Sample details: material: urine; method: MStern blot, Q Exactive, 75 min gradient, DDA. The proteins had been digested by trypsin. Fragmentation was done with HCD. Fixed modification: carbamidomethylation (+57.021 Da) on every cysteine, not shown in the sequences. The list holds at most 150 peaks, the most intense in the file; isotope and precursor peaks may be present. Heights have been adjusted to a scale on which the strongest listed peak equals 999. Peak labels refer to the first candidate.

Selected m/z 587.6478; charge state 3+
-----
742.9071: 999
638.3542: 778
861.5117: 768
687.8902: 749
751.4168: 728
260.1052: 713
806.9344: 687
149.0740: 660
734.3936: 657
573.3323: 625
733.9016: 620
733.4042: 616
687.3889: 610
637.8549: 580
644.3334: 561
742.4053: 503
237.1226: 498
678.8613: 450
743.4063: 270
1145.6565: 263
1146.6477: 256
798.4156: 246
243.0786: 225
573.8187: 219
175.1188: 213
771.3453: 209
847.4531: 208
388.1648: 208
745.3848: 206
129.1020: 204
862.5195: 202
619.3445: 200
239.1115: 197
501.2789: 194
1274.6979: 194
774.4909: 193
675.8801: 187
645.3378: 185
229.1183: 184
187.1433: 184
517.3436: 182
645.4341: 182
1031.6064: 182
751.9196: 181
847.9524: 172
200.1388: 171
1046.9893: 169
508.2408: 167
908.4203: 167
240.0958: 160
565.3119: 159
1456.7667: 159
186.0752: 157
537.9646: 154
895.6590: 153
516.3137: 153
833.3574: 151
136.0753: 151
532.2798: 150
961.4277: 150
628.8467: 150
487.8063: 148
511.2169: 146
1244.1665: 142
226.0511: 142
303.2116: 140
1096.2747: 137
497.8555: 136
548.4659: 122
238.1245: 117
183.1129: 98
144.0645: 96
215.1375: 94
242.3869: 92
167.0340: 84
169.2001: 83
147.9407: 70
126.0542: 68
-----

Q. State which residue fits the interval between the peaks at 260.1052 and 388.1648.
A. The gap equals 128.0596 and corresponds to glutamine (Q), which has a residue mass of 128.0586.

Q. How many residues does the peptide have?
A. It contains 15 residues.

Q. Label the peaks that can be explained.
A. y2 = 303.2116, y4 = 517.3436, y5 = 645.4341, y6 = 774.4909, y7 = 861.5117, y8(2+) = 487.8063, y9 = 1031.6064, y9(2+) = 516.3137, y10 = 1145.6565, y10(2+) = 573.3323, y11 = 1274.6979, y11(2+) = 637.8549, y12(2+) = 687.3889, y13(2+) = 751.4168, y13(3+) = 501.2789, b2 = 260.1052, b3 = 388.1648, y1-H2O = 129.1020, y3-NH3(2+) = 200.1388, y11-H2O(2+) = 628.8467, y13-H2O(2+) = 742.4053, y13-NH3(2+) = 742.9071, y14-NH3(2+) = 806.9344, b2-NH3 = 243.0786, int TL-CO = 187.1433, int TL = 215.1375, int VE = 229.1183, y11(2+) isotope = 638.3542, y12(2+) isotope = 687.8902, y13-NH3(2+) isotope = 743.4063, y13(2+) isotope = 751.9196, y7 isotope = 862.5195

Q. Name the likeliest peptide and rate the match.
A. MQQVENGLSEKTLRK (prob. 0.99)